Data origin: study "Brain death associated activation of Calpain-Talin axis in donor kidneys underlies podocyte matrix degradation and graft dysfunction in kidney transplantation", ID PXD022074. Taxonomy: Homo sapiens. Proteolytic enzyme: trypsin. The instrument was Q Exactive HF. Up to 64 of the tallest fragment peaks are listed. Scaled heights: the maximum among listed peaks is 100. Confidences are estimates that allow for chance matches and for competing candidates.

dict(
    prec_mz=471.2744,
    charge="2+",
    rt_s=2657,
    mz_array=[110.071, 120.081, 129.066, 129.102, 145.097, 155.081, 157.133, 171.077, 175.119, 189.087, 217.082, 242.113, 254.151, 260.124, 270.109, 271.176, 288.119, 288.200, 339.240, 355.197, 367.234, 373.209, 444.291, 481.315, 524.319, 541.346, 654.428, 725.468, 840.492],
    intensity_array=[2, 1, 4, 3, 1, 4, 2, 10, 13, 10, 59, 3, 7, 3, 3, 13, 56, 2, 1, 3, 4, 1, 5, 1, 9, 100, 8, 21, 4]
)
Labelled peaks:
175.119	y1+ +R
288.200	y2+ +L
444.291	y4+ +GV
541.346	y5+ +P
271.176	y5++
654.428	y6+ +L
725.468	y7+ +A
840.492	y8+ +D
217.082	b2+ +TD
288.119	b3+ +A
524.319	y5-NH3+
270.109	b3-H2O+
189.087	a2+
260.124	a3+
155.081	int PG
254.151	int PGV
367.234	int LPGV
Putative peptide: TDALPGVLR (prob. 99%)
Elemental formula: C41H72N12O13 | Calculated monoisotopic mass: 940.5342 Da | Error: +0.1 ppm | Bonds covered: 7 of 8 | Protein: Leucine--tRNA ligase, mitochondrial (LARS2, Q15031) | Organism: Homo sapiens | Stretches of unproven order: G6-V7